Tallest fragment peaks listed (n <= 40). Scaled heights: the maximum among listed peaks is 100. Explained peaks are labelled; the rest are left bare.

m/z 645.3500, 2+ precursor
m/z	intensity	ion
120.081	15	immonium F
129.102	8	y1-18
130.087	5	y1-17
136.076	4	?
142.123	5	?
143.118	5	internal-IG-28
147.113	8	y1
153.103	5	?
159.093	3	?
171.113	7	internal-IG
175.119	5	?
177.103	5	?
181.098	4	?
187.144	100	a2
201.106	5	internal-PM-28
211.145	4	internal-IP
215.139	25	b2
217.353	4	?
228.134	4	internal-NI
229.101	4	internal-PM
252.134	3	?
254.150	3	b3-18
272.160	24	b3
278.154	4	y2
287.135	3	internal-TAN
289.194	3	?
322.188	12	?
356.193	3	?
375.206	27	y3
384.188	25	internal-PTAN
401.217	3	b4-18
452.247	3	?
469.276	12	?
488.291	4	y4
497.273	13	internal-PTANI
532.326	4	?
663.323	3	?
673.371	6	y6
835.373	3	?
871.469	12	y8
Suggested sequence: TIGFPTANIPMK (secure)
Modified residues: none
Calculated mass: 1288.6849 Da
Precursor mass error: +0.4 ppm
Bond coverage: 8 of 11
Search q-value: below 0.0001
Protein match: Riboflavin biosynthesis protein (ribF, B4F2T4)
Organism: Proteus mirabilis
Neutral mass: 1288.685 Da

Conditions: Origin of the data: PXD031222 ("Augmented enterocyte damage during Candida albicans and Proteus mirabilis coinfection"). Species in the dataset: Candida albicans and Proteus mirabilis HI4320. Sample details: strain: HI4320; medium: KBM cell culture medium; treatment: none (unconditioned medium); time: 5 h. The proteins underwent trypsin digestion. Measured on Q Exactive HF.